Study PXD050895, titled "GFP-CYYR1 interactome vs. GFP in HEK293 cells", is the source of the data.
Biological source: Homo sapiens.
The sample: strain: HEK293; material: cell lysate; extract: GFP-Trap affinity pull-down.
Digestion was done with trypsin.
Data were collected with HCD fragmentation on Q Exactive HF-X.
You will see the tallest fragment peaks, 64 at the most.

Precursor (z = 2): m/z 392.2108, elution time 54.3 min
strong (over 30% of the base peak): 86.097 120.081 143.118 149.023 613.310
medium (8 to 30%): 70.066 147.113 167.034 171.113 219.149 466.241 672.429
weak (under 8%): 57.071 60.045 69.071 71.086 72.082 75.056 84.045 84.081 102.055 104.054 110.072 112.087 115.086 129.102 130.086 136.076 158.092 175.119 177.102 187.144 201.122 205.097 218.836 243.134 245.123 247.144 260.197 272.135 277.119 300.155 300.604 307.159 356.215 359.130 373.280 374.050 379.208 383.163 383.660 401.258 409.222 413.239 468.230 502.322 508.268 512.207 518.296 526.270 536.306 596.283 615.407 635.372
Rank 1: GIFGFRS
Chance of being right: 0.80
Peak assignments: immonium S 60.045, immonium L/I 86.097, immonium R-17 112.087, immonium F 120.081, a2 143.118, b2 171.113, internal-FG-28 177.102, internal-FG 205.097, y2-17 245.123, y5^2 307.159, y3 409.222, y4 466.241, internal-FGFR 508.268, y5-17 596.283, y5 613.310